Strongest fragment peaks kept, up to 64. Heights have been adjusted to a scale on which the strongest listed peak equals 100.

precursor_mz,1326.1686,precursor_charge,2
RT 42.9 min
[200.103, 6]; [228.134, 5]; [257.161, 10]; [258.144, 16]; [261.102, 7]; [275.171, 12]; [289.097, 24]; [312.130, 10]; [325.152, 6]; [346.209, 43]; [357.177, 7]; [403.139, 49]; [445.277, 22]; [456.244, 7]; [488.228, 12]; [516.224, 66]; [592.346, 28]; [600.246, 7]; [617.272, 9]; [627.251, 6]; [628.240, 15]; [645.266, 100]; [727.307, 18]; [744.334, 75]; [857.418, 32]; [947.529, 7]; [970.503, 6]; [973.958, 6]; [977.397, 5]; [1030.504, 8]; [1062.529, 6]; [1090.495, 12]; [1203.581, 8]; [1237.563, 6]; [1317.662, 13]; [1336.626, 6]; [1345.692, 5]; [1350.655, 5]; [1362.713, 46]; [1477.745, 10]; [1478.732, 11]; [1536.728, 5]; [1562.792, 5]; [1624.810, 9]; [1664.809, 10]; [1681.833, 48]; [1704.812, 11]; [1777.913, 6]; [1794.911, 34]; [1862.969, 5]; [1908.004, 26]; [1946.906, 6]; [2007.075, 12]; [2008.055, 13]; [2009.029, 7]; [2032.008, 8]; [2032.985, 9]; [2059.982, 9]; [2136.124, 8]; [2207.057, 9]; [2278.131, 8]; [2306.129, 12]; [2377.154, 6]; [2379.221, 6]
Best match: [+57.0215]-AC[+57.0215]NLEVILGFDGSRDQNIFVAQK - probable
Modifications: carbamidomethylation on the N-terminus and carbamidomethylation on C2; Molecular formula: C115H183N33O37S; Error: +2.0 ppm; Share of listed intensity explained: 86%; Cleavages seen: 16 of 22; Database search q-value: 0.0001; Measured neutral mass: 2650.323 Da; Order taken from the database: A1-C2, G12-D15, Q16-N17, Q22-K23
Identified fragments: {"645.266": "b5", "744.334": "b6", "516.224": "b4", "403.139": "b3", "1681.833": "y15", "1362.713": "y12", "346.209": "y3", "1794.911": "y16", "857.418": "b7", "592.346": "y5", "1908.004": "y17", "289.097": "b2", "445.277": "y4", "727.307": "b6-NH3", "258.144": "y2-NH3", "628.240": "b5-NH3", "1317.662": "parent-NH3++", "488.228": "a4", "2007.075": "y18", "275.171": "y2", "2306.129": "b20", "1704.812": "b15", "1664.809": "y15-NH3", "1477.745": "y13", "257.161": "y2-H2O", "1624.810": "y14", "617.272": "a5", "2207.057": "b19", "2059.982": "b18", "1030.504": "b18++", "2136.124": "y19", "2278.131": "a20", "947.529": "y8", "456.244": "int. NLEV", "261.102": "a2", "357.177": "int. NLE", "970.503": "b8", "2377.154": "b21", "627.251": "b5-H2O", "973.958": "b17++", "1946.906": "b17", "200.103": "int. AQ", "1345.692": "y12-NH3", "228.134": "int. NL"}

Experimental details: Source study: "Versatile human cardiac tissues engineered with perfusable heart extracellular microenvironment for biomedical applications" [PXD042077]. The sample was taken from Sus scrofa domesticus. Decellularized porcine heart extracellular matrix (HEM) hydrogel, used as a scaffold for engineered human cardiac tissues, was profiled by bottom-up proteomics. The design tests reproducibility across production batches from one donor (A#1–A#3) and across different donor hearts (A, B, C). Proteins were cut into peptides with trypsin. Spectra were acquired by HCD fragmentation; the instrument was Q Exactive HF.